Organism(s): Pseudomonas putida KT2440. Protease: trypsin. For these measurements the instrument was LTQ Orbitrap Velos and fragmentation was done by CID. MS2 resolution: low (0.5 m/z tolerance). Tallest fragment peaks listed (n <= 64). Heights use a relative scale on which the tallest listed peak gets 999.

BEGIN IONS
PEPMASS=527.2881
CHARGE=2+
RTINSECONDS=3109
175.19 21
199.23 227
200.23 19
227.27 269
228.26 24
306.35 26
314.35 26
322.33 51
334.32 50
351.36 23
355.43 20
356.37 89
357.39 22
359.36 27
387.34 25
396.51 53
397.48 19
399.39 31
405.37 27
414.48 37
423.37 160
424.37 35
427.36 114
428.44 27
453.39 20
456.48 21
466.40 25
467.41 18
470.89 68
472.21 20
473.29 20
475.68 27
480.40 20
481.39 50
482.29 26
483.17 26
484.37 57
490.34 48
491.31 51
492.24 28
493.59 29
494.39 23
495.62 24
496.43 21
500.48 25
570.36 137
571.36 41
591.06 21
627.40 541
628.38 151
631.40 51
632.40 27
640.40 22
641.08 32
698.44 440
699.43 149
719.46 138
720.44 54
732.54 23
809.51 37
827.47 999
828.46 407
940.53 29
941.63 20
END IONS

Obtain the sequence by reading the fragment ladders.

The 2+ precursor ion, m/z 527.2881, has neutral mass 1052.562 Da.

y ladder as read from the C-terminus, with water plus a proton (19.018) as the base:
y1 175.19: +156.17 = R
y2 322.33: +147.14 = F
y3 423.37: +101.04 = T
y4 570.36: +146.99 = F
y5 627.40: +57.04 = G
y6 698.44: +71.04 = A
y7 827.47: +129.03 = E
y8 940.53: +113.06 = L/I
From the last y ion to the whole peptide (MH+): 113.04 = L/I

b series read N-terminus first; origin at a proton (1.007):
b2 227.27: +226.26 = possibly E + P, or L/I + L/I
b3 356.37: +129.10 = E
b4 427.36: +70.99 = A
b5 484.37: +57.01 = G
b6 631.40: +147.03 = F
b7 732.54: +101.14 = T
Interval from the last b ion to the full peptide (MH+ less H2O): 303.02 = possibly F + R, or M(+15.99) + R

Peptide: LLEAGFTFR | calculated mass: 1052.565 Da. The masses do not tell L from I, so that choice is not read from the ladders.

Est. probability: 0.99
Ion assignments:
- y1, 175.19
- a2, 199.23
- b2, 227.27
- y2, 322.33
- b3, 356.37
- b3+i, 357.39
- y3, 423.37
- y3+i, 424.37
- b4, 427.36
- b4+i, 428.44
- b5-H2O, 466.40
- b5, 484.37
- y4, 570.36
- y4+i, 571.36
- y5, 627.40
- y5+i, 628.38
- b6, 631.40
- b6+i, 632.40
- y6, 698.44
- y6+i, 699.43
- b7, 732.54
- y7-H2O, 809.51
- y7, 827.47
- y7+i, 828.46
- y8, 940.53
- y8+i, 941.63